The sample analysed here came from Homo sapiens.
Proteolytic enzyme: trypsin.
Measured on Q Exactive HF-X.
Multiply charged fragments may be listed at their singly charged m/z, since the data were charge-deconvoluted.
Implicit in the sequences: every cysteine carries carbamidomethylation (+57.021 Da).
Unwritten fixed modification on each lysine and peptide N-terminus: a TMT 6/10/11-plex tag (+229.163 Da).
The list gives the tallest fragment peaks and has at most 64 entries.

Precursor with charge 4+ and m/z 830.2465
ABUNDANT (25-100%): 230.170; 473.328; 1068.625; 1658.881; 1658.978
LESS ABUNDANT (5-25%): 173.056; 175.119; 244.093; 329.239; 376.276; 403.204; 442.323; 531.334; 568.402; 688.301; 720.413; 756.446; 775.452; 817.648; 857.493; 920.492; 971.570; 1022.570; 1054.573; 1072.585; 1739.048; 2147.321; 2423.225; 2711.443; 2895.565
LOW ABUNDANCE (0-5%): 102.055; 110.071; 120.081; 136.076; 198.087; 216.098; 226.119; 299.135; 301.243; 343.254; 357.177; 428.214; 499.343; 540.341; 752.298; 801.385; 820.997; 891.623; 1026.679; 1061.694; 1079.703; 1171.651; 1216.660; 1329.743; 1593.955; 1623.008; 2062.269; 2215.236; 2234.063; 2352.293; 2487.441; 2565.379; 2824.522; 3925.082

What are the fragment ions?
{"376.276": "y1", "473.328": "y2", "775.452": "y5", "971.570": "y7", "1068.625": "y8", "2147.321": "y16", "343.254": "b1", "531.334": "b3", "756.446": "b5", "857.493": "b6", "1072.585": "b8", "1171.651": "b9", "1739.048": "b12", "2062.269": "b15", "1054.573": "b8-18", "428.214": "internal-TPQT", "568.402": "internal-PIK", "891.623": "internal-PIKPLI", "230.170": "tag ion"}

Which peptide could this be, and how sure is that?
ISTPQTNTVPIKPLISTPPVSSQPK, probability 99%

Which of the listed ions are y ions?
y1, y2, y5, y7, y8 and y16.

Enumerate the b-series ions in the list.
b1, b3, b5, b6, b8, b9, b12 and b15.

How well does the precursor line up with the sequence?
By calculation the m/z is 830.2467, which means an error of -0.3 ppm.

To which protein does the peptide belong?
WW domain-containing adapter protein with coiled-coil (WAC, Q9BTA9), residues 455 to 479.